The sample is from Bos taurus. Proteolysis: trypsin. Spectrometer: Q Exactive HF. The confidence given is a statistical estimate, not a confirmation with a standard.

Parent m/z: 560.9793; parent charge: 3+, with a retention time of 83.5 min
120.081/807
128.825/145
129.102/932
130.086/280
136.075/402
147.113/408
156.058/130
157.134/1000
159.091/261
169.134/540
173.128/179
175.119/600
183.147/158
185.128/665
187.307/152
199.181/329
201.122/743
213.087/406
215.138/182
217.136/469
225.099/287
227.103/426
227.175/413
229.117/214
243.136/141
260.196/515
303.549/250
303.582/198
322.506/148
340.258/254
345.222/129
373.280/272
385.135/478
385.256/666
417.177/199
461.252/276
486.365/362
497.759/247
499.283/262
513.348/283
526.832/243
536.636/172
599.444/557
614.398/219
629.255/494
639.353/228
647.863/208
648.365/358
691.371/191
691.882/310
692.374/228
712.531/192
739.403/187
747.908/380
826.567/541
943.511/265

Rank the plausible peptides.
IMDGPDPENIILILK (99%)

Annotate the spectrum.
y1-18 129.102
y1-17 130.086
y1 147.113
a2 217.136
y2 260.196
int IIL 340.258
y3 373.280
int DGPD 385.135
b4 417.177
y4 486.365
y9^2 526.832
y5 599.444
b6 629.255
y6 712.531
y7 826.567

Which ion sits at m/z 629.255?
The signal at m/z 629.255 corresponds to b6, namely the first 6 residues (IMDGPD), charge 1+.

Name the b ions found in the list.
b4 and b6.